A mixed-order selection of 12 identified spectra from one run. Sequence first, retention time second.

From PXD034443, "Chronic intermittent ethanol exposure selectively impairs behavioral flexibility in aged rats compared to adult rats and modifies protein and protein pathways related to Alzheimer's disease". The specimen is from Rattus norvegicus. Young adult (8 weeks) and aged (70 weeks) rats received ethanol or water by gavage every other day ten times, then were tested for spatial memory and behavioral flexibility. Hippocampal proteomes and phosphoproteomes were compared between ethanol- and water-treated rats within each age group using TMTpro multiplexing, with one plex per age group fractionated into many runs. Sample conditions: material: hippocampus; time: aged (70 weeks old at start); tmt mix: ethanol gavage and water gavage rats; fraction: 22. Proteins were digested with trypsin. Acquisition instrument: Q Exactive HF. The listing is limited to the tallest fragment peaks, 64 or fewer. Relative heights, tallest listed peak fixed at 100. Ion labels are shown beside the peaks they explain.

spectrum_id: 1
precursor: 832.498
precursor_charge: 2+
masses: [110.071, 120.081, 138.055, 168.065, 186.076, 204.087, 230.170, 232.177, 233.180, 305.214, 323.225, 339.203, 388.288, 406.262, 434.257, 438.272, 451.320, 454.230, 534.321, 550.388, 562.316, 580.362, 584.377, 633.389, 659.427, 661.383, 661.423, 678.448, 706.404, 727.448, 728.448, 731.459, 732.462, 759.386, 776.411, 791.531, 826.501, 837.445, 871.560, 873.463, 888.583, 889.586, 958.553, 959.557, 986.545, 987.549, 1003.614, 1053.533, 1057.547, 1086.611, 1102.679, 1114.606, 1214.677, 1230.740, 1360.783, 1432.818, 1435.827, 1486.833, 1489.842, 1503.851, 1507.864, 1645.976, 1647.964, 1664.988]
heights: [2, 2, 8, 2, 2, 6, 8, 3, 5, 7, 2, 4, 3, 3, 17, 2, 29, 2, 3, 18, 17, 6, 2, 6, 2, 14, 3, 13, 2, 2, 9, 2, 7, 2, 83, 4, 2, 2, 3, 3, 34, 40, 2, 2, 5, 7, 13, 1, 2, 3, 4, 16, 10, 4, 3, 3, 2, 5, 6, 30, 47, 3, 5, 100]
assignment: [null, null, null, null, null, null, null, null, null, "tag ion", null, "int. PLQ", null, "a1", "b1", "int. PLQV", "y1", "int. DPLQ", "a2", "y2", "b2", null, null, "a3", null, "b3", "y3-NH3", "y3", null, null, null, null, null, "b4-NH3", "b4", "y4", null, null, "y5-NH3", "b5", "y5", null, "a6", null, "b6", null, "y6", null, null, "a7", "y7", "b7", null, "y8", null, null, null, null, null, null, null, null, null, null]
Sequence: (+304.21)-EQVDPLQVK(+304.21)
Confidence in the match: confident
Other candidates: none in contention
Retention time: 60.3 min

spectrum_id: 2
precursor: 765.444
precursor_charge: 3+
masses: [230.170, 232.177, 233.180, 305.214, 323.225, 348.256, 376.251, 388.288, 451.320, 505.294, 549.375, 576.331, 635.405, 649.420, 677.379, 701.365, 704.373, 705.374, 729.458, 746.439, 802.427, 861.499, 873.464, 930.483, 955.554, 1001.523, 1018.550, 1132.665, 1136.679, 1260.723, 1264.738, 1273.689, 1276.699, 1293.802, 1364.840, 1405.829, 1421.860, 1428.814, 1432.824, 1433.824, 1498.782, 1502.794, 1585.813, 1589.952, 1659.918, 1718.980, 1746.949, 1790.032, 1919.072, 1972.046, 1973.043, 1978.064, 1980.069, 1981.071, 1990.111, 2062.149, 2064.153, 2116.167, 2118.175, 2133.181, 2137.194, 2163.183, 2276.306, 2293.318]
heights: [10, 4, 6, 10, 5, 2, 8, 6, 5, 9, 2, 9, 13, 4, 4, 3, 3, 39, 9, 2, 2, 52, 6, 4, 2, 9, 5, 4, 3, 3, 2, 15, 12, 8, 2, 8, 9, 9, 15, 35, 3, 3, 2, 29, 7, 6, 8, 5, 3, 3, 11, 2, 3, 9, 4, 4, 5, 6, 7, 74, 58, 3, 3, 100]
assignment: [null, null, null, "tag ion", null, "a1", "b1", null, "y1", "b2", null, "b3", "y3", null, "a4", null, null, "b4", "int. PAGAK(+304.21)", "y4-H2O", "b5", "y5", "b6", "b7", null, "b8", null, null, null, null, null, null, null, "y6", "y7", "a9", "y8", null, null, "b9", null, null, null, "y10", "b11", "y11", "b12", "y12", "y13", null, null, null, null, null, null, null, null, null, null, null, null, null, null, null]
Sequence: (+304.21)-AEAEPAGAK(+304.21)PESPK(+304.21)
Confidence in the match: confident
Other candidates: none in contention
Retention time: 36.5 min

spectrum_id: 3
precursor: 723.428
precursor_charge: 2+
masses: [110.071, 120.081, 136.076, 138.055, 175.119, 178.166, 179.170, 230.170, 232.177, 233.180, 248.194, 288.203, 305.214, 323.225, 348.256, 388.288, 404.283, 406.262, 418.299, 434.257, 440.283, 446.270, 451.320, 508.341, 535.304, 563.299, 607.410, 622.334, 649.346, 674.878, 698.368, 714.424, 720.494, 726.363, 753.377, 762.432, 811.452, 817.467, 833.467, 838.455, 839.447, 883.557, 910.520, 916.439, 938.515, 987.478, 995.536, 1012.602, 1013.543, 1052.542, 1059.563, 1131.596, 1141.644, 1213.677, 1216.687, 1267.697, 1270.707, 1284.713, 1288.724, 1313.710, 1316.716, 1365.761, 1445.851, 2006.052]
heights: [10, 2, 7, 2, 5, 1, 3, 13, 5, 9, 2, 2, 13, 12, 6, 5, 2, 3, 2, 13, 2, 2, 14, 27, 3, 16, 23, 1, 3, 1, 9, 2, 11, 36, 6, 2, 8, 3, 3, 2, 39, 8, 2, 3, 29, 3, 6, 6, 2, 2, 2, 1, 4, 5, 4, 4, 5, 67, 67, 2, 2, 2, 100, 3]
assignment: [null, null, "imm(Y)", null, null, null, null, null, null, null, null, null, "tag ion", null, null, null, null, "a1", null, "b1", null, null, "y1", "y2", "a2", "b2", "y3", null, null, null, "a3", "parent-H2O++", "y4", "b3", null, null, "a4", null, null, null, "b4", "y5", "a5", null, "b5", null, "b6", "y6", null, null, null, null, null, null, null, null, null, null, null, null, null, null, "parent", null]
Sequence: (+304.21)-EEYIVGK(+304.21)
Confidence in the match: confident
Other candidates: none in contention
Retention time: 53.2 min

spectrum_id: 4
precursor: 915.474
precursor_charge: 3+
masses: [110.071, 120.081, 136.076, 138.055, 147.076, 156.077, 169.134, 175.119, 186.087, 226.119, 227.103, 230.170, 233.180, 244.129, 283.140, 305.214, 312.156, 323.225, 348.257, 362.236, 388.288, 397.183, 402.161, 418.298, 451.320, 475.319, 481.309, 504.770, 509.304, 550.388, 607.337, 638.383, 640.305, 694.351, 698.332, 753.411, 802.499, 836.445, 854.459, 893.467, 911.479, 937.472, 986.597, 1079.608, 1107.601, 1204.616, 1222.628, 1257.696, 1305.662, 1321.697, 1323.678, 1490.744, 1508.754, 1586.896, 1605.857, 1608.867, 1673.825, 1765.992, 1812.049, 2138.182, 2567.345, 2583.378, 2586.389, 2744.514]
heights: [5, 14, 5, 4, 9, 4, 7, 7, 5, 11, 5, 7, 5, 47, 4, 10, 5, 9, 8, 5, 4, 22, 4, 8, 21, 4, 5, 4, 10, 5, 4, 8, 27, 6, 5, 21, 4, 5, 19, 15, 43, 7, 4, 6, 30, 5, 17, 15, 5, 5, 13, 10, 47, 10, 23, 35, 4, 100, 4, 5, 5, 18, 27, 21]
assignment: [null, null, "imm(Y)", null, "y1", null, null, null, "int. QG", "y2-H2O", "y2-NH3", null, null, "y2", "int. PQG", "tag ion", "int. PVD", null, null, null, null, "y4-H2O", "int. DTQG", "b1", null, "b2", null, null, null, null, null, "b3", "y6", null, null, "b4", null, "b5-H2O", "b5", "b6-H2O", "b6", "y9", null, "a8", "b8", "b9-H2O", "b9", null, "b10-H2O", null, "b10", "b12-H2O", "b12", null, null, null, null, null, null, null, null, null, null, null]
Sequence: (+304.21)-LGYDTGPVDTQGVLSPSLPQGNPQ
Confidence in the match: confident
Other candidates: none in contention
Retention time: 91.2 min

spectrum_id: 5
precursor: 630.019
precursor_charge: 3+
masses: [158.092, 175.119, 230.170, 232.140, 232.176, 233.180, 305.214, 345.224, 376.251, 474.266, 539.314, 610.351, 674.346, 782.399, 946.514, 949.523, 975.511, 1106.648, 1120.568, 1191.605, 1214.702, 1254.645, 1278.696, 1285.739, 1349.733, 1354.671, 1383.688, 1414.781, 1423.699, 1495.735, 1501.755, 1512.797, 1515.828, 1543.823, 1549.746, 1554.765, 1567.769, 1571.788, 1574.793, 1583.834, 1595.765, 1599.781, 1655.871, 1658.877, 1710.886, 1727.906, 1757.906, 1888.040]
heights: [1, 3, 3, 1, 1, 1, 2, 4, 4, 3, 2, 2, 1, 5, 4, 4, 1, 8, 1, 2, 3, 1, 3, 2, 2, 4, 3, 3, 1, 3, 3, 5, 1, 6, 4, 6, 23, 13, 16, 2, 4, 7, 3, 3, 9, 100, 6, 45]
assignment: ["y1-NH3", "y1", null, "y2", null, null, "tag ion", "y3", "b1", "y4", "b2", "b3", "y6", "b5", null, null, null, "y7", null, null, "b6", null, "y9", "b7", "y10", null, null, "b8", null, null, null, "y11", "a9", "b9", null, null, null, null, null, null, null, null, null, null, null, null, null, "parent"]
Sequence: (+304.21)-AYAGDK(+304.21)AEEIGR
Confidence in the match: confident
Other candidates: none in contention
Retention time: 38.3 min

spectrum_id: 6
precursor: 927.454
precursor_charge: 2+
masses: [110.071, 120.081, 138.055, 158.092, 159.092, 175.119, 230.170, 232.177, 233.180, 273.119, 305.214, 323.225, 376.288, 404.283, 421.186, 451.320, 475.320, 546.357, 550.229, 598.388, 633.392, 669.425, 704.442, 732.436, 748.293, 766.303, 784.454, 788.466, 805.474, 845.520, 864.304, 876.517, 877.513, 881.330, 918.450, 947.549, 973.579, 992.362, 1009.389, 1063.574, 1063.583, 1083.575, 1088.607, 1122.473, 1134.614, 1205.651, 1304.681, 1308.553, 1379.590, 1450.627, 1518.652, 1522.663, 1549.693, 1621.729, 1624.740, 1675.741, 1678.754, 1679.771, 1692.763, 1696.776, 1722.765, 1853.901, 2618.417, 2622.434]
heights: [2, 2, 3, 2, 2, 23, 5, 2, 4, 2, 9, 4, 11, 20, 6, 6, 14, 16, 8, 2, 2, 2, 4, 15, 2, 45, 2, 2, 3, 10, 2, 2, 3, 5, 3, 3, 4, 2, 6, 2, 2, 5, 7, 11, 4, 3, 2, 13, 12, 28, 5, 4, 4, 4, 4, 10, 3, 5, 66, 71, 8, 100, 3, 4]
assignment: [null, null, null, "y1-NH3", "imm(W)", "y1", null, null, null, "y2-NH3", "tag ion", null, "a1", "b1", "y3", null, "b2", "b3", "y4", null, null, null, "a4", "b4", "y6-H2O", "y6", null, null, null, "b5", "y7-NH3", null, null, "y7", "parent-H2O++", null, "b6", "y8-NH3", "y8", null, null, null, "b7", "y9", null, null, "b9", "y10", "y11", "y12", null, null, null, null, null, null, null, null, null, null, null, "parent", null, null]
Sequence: (+304.21)-VAAWLQDSEEMDR
Confidence in the match: confident
Other candidates: none in contention
Retention time: 77.4 min

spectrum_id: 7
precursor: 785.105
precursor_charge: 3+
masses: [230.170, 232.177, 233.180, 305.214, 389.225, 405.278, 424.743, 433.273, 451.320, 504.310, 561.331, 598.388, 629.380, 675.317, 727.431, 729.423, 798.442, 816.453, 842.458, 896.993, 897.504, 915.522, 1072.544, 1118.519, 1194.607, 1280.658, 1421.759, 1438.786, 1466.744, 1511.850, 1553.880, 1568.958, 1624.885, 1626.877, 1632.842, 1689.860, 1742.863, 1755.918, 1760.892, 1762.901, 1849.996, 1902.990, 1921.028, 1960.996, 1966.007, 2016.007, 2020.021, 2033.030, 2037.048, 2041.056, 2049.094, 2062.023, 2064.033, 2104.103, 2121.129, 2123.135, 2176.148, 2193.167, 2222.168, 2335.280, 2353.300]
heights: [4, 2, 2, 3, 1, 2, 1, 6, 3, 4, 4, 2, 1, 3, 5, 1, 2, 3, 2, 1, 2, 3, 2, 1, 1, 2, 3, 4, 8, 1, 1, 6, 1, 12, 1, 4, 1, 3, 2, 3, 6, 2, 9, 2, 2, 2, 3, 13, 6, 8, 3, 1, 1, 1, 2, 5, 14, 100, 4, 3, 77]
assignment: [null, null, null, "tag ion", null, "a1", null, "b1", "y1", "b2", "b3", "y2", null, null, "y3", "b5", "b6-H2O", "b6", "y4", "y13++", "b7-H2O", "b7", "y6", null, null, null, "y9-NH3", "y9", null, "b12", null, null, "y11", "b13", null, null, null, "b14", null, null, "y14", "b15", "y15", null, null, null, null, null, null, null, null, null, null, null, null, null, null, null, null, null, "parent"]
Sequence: (+304.21)-QAGPASVPLRTEDEFK(+304.21)
Confidence in the match: confident
Other candidates: none in contention
Retention time: 54.9 min

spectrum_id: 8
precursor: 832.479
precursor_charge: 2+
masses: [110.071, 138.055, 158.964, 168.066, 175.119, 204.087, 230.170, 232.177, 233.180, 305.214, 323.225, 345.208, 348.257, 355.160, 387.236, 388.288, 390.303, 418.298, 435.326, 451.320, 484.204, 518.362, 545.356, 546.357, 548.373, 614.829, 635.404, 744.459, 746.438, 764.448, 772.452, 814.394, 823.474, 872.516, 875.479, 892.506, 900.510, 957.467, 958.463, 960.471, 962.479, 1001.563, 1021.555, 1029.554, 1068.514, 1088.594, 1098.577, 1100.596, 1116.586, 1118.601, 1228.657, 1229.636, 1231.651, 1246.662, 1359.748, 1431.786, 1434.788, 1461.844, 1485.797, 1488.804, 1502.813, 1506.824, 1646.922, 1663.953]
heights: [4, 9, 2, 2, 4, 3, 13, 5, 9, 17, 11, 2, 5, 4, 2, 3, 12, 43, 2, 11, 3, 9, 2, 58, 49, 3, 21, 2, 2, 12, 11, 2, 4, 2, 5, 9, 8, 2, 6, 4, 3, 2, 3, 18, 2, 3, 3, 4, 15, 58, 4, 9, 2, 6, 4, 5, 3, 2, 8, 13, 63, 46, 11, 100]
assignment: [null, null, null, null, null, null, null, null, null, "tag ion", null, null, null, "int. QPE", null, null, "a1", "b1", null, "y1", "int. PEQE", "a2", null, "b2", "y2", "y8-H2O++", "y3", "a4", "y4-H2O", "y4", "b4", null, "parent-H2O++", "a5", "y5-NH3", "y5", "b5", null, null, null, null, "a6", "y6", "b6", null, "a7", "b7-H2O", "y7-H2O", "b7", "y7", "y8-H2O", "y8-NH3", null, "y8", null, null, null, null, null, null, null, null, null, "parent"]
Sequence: (+304.21)-LQPEQESPK(+304.21)
Confidence in the match: confident
Other candidates: none in contention
Retention time: 41.6 min

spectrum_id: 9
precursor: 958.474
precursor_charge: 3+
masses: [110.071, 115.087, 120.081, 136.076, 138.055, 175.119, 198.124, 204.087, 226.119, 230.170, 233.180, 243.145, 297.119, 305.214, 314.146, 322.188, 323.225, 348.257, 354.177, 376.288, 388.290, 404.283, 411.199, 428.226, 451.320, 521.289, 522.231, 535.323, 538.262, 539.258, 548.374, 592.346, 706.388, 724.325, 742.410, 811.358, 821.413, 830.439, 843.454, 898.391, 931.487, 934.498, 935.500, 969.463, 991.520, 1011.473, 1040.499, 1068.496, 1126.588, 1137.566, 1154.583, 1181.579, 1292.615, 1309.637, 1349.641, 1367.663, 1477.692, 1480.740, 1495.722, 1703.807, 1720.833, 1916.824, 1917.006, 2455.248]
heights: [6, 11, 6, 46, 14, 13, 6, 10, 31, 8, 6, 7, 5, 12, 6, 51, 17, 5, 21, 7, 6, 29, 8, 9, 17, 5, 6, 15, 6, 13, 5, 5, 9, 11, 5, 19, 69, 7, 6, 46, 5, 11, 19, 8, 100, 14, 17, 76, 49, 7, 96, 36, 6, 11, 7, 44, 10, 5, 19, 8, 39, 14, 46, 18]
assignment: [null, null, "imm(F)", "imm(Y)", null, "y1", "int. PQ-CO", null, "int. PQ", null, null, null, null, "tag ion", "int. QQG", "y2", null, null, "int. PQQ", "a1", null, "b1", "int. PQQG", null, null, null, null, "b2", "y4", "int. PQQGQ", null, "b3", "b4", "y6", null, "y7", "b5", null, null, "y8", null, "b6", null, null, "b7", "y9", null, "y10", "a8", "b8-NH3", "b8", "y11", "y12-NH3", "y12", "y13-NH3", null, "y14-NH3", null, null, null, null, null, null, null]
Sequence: (+304.21)-VMGNDLGYPQQGQLGLSSGETDFR
Confidence in the match: confident
Other candidates: none in contention
Retention time: 79.8 min

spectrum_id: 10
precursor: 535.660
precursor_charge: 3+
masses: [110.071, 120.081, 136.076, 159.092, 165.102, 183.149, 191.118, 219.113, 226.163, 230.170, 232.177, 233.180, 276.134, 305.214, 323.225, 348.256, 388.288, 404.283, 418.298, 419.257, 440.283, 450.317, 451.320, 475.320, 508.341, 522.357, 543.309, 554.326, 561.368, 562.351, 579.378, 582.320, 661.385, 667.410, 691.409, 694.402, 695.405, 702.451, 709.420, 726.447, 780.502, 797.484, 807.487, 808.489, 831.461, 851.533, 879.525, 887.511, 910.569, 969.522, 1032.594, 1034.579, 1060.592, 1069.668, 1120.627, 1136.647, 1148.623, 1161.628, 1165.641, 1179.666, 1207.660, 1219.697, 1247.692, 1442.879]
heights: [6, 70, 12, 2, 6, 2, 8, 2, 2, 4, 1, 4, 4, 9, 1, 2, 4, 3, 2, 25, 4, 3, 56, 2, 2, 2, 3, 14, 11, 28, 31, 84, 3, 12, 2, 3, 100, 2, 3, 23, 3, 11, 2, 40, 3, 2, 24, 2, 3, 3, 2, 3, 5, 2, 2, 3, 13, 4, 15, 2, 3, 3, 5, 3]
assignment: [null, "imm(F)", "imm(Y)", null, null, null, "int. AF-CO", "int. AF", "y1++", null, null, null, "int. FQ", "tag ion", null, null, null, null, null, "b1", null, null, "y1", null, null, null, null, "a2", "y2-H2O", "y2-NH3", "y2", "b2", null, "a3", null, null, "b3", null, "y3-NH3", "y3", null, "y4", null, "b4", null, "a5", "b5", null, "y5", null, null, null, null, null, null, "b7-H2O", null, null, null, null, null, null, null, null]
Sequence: (+304.21)-NYLLAFQK(+304.21)
Confidence in the match: confident
Other candidates: none in contention
Retention time: 77.6 min

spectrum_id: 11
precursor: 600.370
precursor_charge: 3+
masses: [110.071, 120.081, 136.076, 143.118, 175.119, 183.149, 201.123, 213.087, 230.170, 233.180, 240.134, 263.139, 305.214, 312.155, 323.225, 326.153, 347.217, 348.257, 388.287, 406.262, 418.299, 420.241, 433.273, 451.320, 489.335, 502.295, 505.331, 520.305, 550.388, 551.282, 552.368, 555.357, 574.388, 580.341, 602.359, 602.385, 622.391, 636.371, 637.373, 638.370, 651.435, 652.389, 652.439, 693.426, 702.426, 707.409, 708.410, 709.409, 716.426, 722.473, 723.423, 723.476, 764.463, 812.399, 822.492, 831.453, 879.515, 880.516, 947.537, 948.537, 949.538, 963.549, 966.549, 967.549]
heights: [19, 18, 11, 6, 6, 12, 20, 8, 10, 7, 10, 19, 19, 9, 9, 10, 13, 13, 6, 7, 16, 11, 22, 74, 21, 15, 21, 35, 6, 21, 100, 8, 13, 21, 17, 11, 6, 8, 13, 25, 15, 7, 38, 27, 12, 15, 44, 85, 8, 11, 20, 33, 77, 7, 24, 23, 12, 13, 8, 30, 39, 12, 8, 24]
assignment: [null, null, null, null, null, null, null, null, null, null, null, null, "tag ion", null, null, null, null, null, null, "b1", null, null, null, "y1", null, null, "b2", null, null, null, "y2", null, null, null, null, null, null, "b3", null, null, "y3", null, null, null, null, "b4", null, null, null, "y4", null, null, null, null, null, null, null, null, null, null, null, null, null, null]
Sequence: (+304.21)-TVMALGSLAVTK(+304.21)
Confidence in the match: confident
Other candidates: none in contention
Retention time: 81.9 min

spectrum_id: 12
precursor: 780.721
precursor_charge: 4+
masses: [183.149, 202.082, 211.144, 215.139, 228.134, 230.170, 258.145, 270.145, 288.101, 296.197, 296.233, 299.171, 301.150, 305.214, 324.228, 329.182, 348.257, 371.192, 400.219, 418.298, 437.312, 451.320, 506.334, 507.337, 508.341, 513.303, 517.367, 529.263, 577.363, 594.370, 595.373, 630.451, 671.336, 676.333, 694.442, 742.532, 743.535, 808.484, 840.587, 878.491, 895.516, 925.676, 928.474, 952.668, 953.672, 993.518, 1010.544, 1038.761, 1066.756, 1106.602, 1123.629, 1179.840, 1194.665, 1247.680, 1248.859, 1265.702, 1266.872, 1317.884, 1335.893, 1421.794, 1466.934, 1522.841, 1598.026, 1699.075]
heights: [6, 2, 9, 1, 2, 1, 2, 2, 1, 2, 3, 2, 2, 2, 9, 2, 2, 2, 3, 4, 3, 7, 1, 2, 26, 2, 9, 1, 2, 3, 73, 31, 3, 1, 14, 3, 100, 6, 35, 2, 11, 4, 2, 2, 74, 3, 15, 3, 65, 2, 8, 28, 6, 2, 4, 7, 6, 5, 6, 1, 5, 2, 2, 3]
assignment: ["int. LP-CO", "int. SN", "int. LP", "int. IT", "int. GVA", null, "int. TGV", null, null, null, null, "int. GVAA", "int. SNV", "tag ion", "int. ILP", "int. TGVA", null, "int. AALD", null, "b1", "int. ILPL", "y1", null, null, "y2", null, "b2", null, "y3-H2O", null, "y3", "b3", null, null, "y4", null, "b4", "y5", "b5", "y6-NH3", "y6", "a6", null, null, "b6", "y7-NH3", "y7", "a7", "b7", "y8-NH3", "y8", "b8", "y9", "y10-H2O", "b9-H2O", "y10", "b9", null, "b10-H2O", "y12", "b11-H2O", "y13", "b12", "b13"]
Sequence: (+304.21)-LVILPLIISSMITGVAALDSNVSGK(+304.21)
Confidence in the match: confident
Other candidates: none in contention
Retention time: 108.9 min